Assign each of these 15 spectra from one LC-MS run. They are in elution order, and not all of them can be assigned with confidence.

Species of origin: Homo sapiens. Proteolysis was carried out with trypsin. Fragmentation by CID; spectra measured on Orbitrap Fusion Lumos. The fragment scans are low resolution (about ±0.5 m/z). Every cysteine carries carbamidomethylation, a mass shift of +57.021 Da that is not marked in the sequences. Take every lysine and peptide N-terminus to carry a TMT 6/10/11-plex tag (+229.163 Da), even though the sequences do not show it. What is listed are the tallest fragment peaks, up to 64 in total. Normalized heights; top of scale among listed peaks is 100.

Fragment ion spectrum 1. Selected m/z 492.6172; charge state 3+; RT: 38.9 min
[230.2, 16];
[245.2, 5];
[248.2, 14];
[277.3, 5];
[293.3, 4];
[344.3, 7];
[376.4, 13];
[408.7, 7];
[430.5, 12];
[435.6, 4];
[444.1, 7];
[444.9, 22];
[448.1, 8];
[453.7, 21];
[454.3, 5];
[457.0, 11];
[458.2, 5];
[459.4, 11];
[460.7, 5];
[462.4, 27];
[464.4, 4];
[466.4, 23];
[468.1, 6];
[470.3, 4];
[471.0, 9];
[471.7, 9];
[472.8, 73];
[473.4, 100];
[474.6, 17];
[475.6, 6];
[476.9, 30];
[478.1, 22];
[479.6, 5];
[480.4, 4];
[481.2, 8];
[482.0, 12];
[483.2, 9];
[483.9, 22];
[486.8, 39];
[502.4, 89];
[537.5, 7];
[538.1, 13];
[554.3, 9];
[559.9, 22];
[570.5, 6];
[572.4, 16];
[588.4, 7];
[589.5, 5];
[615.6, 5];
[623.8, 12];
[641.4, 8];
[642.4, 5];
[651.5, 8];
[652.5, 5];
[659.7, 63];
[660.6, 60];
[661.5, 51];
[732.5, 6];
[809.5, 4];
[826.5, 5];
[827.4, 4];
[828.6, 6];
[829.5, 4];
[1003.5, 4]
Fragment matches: 376.4 is y_1 | 473.4 is y_2 | 588.4 is y_3 | 559.9 is y_7^2+ | 459.4 is b_2 | 230.2 is b_2^2+ | 572.4 is b_3 | 732.5 is b_4 | 444.9 is b_5^2+ | 1003.5 is b_6 | 502.4 is b_6^2+ | 570.5 is y_3-H2O | 554.3 is b_3-H2O | 486.8 is prec-H2O^3+ | 474.6 is y_2 M+1
Assignment: QTLCRDPK - high
Modified residues: only the fixed ones | Calculated monoisotopic mass: 1474.8332 Da | Bonds covered: 7 of 7 | Species: Homo sapiens

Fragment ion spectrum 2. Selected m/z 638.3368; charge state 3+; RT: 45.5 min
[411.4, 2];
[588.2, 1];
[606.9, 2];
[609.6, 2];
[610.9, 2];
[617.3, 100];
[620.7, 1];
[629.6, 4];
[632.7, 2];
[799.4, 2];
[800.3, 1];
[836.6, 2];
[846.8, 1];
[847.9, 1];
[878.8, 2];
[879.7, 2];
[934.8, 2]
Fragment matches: -
Assignment: no reliable match

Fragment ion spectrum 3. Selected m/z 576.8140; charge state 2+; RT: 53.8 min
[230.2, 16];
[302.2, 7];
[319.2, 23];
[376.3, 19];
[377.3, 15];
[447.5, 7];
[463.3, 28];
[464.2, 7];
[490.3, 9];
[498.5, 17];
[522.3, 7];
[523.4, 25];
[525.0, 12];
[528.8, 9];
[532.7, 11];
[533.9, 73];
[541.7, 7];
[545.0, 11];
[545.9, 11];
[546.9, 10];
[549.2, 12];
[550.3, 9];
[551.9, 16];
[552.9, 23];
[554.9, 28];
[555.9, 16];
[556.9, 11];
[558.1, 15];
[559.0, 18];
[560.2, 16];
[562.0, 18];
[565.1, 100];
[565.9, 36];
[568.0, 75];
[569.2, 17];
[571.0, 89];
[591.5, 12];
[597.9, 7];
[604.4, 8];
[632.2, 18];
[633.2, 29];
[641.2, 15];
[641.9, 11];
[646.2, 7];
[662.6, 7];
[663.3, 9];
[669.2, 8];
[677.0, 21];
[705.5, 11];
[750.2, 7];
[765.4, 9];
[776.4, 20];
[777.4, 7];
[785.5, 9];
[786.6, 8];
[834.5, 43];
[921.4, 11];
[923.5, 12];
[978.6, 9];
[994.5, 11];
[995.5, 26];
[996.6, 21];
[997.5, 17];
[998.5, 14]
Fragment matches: 319.2 is y_3 | 549.2 is y_5 | 663.3 is y_6 | 776.4 is y_7 | 490.3 is b_2 | 604.4 is b_3 | 705.5 is b_4 | 834.5 is b_5 | 921.4 is b_6 | 978.6 is b_7 | 302.2 is y_3-NH3 | 646.2 is y_6-NH3 | 568.0 is prec-H2O^2+ | 777.4 is y_7 M+1
Assignment: FINTESGR - high
Modified residues: only the fixed ones | Calculated monoisotopic mass: 1151.6138 Da | Bonds covered: 7 of 7 | Species: Homo sapiens

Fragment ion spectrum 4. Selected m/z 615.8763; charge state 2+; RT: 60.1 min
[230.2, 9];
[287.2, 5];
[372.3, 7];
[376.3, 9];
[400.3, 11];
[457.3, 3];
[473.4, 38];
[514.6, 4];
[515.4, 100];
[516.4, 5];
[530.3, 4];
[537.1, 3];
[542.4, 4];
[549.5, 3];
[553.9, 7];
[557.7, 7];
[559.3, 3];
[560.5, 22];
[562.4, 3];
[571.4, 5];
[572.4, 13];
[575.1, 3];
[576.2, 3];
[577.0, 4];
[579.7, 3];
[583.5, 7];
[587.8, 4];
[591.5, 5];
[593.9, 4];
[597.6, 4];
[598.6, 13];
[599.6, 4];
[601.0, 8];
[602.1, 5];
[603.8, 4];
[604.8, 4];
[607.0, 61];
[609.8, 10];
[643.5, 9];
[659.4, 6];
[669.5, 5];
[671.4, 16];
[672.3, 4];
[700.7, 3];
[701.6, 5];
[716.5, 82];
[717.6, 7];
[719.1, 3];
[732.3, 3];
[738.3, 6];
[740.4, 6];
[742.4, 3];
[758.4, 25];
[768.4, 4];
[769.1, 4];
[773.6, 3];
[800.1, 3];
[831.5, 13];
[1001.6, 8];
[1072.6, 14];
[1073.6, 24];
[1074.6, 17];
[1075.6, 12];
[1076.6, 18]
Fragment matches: 376.3 is y_1 | 560.5 is y_3 | 758.4 is y_5 | 287.2 is b_1 | 473.4 is b_3 | 671.4 is b_5 | 768.4 is b_6 | 643.5 is y_4-H2O or a_5 | 607.0 is prec-H2O^2+ | 672.3 is b_5 M+1
Assignment: GVSPTPSK - low

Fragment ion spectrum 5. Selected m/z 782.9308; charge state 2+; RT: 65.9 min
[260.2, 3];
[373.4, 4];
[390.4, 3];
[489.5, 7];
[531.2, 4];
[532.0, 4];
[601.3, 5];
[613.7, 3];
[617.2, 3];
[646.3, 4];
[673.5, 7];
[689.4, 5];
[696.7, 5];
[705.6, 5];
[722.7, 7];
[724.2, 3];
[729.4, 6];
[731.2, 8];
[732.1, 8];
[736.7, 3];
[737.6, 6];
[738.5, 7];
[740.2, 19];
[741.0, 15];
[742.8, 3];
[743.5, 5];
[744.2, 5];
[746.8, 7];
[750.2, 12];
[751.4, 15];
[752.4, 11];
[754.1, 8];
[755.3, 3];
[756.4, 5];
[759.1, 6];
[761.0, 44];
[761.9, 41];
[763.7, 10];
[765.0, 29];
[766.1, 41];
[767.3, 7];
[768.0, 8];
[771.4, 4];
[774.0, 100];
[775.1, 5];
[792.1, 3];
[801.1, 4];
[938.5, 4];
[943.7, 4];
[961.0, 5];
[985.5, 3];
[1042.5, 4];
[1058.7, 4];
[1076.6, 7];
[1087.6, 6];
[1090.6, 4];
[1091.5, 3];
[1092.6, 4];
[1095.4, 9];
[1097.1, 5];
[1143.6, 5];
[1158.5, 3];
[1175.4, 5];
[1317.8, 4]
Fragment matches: -
Assignment: not identified

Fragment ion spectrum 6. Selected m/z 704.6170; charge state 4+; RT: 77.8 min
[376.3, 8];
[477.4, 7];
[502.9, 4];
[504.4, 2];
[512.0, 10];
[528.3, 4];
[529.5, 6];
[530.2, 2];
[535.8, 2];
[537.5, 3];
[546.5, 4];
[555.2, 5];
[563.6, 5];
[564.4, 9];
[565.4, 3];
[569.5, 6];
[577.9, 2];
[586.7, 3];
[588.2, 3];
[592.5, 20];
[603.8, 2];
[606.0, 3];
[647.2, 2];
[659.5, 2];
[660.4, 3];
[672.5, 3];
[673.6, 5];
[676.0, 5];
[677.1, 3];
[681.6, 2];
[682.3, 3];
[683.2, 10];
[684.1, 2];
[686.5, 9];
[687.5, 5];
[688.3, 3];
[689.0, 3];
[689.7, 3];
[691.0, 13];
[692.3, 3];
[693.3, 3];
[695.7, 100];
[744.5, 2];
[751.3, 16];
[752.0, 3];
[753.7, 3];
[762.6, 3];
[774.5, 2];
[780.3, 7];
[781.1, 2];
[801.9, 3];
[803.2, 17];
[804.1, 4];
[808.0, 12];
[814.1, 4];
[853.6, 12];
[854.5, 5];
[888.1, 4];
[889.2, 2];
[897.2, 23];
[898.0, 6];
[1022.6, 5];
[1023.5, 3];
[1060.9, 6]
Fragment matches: -
Assignment: no reliable match

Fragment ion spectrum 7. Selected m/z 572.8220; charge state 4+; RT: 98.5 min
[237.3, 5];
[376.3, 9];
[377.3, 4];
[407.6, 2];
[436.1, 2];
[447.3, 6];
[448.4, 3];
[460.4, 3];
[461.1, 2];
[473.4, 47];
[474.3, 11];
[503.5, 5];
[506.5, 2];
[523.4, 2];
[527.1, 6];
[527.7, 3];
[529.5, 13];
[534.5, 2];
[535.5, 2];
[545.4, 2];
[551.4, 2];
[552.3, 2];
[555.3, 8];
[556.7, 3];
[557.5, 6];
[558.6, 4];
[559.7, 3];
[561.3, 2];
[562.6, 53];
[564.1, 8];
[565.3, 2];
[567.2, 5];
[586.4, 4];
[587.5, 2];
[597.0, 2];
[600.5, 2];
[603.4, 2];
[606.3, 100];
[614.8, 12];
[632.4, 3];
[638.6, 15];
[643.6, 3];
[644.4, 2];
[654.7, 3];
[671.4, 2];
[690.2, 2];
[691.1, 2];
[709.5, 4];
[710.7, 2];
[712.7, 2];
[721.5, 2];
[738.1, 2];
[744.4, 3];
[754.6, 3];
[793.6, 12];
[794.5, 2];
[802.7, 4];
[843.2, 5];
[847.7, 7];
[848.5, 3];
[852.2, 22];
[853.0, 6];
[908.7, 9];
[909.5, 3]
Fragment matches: 376.3 is y_1 | 473.4 is y_2 | 586.4 is y_3 | 709.5 is b_10^2+ | 852.2 is b_13^2+ | 908.7 is b_14^2+ | 793.6 is b_12-H2O^2+ | 614.8 is b_8-H2O^2+ or b_8-NH3^2+ | 474.3 is y_2 M+1
Assignment: IRQEECAETAVSVIPK - moderate

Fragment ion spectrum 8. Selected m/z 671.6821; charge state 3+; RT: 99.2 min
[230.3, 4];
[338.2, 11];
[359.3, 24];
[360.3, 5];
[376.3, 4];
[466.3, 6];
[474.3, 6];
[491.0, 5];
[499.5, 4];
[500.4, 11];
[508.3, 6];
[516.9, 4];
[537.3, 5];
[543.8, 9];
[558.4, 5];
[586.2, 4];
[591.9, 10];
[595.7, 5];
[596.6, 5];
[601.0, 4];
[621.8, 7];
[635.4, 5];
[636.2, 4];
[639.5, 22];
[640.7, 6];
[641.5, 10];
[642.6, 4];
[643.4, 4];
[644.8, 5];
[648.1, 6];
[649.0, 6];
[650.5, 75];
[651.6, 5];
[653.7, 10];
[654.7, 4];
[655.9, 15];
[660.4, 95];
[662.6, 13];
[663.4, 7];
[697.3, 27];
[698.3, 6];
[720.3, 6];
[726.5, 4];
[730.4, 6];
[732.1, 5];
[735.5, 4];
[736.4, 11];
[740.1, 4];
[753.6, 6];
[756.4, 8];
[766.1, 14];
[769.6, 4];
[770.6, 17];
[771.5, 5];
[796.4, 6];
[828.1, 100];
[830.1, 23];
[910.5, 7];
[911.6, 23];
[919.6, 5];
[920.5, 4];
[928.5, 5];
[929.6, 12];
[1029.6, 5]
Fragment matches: -
Assignment: no reliable match

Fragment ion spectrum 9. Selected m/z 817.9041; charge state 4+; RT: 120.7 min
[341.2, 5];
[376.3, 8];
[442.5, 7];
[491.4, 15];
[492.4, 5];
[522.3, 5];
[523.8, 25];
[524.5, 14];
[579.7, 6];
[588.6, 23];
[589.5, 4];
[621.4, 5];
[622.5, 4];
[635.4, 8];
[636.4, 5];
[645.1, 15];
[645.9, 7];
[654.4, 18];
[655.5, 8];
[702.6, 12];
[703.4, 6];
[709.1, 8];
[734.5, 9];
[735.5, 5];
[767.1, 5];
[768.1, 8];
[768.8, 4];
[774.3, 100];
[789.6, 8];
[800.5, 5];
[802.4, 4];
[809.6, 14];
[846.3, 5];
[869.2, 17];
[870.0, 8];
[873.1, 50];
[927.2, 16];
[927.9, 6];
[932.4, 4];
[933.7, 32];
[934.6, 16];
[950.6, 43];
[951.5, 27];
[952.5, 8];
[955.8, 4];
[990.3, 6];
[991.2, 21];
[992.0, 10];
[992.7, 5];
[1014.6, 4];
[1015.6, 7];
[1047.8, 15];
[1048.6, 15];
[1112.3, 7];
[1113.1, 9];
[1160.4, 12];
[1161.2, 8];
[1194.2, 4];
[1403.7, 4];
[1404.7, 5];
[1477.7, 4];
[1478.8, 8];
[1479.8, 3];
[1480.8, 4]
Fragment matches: -
Assignment: no peptide assigned

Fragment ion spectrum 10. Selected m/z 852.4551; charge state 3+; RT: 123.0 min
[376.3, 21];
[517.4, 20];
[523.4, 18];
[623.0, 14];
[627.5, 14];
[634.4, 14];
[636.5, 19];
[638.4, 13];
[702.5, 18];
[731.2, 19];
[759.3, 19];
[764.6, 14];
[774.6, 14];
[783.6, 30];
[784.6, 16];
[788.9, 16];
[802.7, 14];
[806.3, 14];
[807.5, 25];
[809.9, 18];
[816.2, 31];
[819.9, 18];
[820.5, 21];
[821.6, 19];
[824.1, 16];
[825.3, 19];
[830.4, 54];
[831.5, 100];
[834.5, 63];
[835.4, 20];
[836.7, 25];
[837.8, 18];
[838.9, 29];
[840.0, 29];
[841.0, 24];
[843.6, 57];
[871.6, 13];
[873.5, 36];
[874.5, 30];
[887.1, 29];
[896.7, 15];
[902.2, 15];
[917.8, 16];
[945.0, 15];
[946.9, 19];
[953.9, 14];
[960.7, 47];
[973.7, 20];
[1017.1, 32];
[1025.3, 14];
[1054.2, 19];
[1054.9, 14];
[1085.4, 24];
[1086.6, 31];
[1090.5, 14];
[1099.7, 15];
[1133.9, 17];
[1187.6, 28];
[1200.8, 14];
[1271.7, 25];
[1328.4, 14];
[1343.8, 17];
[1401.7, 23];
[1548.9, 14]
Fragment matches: 376.3 is y_1 | 523.4 is y_2 | 783.6 is y_4 | 896.7 is y_5 | 1025.3 is y_6 | 871.6 is b_7 | 1099.7 is b_9 | 1200.8 is b_10 | 1271.7 is b_11 | 830.4 is b_15^2+ | 960.7 is b_17^2+ | 1017.1 is b_18^2+ | 1090.5 is b_19^2+ | 627.5 is b_11-H2O^2+ | 636.5 is y_3 or b_11^2+ | 784.6 is y_4 M+1
Assignment: NGQLAASVETAGDSELFLM[+15.9949]K - very high
Modified residues: oxidation on M19 | Calculated monoisotopic mass: 2554.3354 Da | Bonds covered: 10 of 19 | Species: Homo sapiens

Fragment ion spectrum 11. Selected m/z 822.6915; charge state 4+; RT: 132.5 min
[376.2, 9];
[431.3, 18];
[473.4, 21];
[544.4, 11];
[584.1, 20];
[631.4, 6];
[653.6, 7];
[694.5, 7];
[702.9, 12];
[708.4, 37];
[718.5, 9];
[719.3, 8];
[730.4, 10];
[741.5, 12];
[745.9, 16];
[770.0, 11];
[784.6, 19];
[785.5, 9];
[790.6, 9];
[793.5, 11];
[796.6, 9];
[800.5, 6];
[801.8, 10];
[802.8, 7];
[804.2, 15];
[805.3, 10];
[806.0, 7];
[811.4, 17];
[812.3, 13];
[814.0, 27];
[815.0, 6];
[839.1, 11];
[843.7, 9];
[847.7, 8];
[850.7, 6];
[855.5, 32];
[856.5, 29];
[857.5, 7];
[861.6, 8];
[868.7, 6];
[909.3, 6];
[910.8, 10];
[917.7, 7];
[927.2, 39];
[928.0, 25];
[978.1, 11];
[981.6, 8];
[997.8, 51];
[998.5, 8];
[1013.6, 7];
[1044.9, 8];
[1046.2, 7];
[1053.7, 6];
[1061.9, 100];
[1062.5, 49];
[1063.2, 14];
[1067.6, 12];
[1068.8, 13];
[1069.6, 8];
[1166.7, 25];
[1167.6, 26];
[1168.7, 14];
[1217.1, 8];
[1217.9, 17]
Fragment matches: 431.3 is y_3 | 544.4 is y_4 | 730.4 is y_6 | 694.5 is y_12^2+ | 793.5 is y_14^2+ | 927.2 is y_17^2+ | 1061.9 is y_20^2+ | 1217.1 is y_23^2+ | 653.6 is b_4 | 855.5 is b_6 | 1067.6 is b_8 | 1166.7 is b_9 | 784.6 is b_5 or y_14-H2O^2+
Assignment: VQPVMAPDVPATPVAPTESQTVLDALQQR - high
Modified residues: only the fixed ones | Calculated monoisotopic mass: 3286.7434 Da | Bonds covered: 10 of 28 | Species: Homo sapiens

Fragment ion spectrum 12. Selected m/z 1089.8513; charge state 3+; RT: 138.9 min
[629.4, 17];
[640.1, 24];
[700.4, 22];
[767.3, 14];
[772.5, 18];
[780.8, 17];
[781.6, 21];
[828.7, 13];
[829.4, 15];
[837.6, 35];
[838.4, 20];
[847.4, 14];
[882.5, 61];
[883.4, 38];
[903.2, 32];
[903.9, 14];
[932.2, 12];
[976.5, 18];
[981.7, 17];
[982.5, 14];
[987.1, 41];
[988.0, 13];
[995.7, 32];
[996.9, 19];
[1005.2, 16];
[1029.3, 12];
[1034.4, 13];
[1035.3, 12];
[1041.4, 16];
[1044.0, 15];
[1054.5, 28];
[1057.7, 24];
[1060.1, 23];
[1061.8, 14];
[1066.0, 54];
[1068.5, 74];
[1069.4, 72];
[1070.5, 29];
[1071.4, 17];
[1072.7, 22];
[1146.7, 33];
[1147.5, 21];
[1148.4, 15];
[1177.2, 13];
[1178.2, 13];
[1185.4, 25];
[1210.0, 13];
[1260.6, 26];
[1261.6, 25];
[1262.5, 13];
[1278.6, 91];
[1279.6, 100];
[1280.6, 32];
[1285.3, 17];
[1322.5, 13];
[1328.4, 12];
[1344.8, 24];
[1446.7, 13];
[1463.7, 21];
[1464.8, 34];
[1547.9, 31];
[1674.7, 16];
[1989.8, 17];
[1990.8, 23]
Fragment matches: 767.3 is y_5 | 882.5 is y_6 | 1068.5 is y_8 | 1278.6 is y_10 | 640.1 is y_10^2+ | 1463.7 is y_12 | 1061.8 is y_18^2+ | 629.4 is b_4 | 700.4 is b_5 | 847.4 is b_6 | 976.5 is b_7 | 1260.6 is b_10 | 780.8 is b_13^2+ | 837.6 is b_14^2+ | 903.2 is b_15^2+ | 995.7 is b_17^2+ | 1044.0 is b_18^2+ | 829.4 is b_6-H2O | 1146.7 is y_20^2+ or b_9 | 883.4 is y_6 M+1
Assignment: EAQAAM[+15.9949]EGLNGQDLMGQPISVDWCFVR - high
Modified residues: oxidation on M6 | Calculated monoisotopic mass: 3266.5361 Da | Bonds covered: 14 of 26 | Species: Homo sapiens

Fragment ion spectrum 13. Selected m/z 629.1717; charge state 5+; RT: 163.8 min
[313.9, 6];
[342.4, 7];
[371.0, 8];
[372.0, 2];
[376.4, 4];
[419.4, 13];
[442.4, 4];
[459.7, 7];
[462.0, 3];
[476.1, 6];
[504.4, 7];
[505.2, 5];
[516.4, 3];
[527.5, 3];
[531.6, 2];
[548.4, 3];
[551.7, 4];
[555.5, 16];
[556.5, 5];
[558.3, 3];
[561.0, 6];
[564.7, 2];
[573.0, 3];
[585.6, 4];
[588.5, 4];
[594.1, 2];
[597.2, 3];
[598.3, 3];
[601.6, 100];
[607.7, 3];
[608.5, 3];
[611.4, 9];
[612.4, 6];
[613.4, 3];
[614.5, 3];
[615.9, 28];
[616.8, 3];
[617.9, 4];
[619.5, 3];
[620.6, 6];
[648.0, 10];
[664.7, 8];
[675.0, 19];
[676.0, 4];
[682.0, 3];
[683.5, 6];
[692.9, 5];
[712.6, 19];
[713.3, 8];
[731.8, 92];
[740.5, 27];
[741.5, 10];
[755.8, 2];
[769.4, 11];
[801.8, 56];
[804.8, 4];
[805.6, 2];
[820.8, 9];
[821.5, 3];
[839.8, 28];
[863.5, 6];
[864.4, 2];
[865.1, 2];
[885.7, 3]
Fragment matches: -
Assignment: unidentified

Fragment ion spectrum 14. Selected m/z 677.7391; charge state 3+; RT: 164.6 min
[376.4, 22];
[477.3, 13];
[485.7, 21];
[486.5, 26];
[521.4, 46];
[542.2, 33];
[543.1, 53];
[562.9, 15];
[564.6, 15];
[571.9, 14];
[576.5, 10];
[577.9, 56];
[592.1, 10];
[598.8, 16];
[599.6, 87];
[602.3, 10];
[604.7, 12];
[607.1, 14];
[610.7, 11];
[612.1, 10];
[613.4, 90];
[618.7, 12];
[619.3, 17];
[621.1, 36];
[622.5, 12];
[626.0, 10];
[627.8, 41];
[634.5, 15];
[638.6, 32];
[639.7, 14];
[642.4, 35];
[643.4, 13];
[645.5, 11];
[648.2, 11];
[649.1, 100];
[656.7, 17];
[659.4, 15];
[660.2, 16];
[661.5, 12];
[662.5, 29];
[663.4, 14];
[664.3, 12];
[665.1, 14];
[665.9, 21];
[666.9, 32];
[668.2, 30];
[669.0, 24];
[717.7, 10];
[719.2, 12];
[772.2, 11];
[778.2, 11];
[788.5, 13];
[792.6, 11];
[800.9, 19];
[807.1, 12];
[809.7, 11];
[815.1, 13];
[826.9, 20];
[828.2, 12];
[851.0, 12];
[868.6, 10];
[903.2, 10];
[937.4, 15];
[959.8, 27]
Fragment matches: -
Assignment: unknown

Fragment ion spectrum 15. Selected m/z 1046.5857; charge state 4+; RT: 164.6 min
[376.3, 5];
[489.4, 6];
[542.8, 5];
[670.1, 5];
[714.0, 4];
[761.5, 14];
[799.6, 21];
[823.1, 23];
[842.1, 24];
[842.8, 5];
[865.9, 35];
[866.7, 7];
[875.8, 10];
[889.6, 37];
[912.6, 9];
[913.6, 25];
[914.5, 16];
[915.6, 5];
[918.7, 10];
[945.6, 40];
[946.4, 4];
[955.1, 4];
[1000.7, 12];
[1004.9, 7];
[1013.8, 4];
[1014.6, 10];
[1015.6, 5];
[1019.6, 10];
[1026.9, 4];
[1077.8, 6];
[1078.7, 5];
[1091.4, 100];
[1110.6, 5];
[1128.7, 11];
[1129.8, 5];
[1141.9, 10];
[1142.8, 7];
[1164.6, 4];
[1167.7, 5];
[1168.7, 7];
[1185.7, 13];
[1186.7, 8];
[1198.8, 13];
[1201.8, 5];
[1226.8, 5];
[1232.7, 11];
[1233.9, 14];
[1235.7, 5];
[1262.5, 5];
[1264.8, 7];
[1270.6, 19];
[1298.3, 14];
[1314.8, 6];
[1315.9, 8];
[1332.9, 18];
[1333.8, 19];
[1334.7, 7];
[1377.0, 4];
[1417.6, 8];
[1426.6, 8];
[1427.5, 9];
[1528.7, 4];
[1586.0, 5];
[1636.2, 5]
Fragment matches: 376.3 is y_1 | 489.4 is y_2 | 913.6 is y_6 | 1014.6 is y_7 | 1128.7 is y_8 | 1185.7 is y_9 | 1332.9 is y_10 | 542.8 is b_6^2+ | 714.0 is b_9^2+ | 875.8 is b_12^2+ | 1077.8 is b_16^2+ | 1141.9 is b_18^2+ | 1233.9 is b_20^2+ | 1262.5 is b_21^2+ | 1377.0 is b_24^2+ | 1636.2 is b_29^2+ | 799.6 is y_5-NH3 | 1110.6 is y_8-H2O | 1168.7 is y_9-NH3 | 1314.8 is y_10-H2O | 1315.9 is y_10-NH3 | 1427.5 is y_27-H2O^2+ | 1164.6 is b_7-NH3 | 945.6 is b_14-H2O^2+ | 914.5 is y_6 M+1 | 1186.7 is y_9 M+1
Assignment: GDNPNKPMNPLITGVFGAIAGAASVFGNTPLDVIK - high
Modified residues: only the fixed ones | Calculated monoisotopic mass: 4182.3120 Da | Bonds covered: 15 of 34 | Species: Homo sapiens